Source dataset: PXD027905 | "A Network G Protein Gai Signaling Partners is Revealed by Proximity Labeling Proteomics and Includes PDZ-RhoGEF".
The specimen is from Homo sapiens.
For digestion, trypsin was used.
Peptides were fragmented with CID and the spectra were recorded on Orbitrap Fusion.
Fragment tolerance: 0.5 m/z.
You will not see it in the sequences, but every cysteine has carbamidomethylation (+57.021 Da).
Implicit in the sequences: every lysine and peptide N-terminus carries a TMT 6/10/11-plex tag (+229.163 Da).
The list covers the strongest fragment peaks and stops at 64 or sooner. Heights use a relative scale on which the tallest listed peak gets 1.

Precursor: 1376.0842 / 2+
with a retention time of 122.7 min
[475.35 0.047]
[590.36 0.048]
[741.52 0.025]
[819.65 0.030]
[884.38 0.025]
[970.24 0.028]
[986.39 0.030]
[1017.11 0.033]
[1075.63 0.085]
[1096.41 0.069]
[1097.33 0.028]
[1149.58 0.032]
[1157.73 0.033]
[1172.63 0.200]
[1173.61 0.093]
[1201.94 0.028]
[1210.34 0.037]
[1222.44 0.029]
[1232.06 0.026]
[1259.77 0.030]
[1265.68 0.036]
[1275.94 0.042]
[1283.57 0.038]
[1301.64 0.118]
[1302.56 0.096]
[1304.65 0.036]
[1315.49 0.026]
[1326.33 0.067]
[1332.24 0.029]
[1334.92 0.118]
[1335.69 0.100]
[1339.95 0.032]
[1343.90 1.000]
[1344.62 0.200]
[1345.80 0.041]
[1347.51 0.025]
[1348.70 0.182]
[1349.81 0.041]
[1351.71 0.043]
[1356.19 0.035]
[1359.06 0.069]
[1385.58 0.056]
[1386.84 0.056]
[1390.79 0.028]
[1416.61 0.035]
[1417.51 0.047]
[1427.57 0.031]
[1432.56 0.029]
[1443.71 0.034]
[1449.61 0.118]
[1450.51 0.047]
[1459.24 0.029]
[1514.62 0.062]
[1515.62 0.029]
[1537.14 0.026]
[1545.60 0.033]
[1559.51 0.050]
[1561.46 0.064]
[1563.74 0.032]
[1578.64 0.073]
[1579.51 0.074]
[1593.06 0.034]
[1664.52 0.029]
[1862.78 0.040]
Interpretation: NSFYM[Oxidation]GTCQDEPEQLDDWNR at M+1
Probability: 70%
Competing matches: NSFYM[Oxidation]GTCQ[Deamidated]DEPEQLDDWNR - 5%; other - 25%
Deamidation and a 13C precursor both add about 1 Da.
Fragment assignments, assuming the first: 475.35 = y3, 590.36 = y4, 1075.63 = y8, 1172.63 = y9, 1301.64 = y10, 1416.61 = y11, 1862.78 = y15, 741.52 = b4, 1449.61 = b10, 1578.64 = b11, 1283.57 = y10-H2O, 1432.56 = b10-NH3, 1173.61 = y9 13C, 1302.56 = y10 13C, 1450.51 = b10 13C, 1579.51 = b11 13C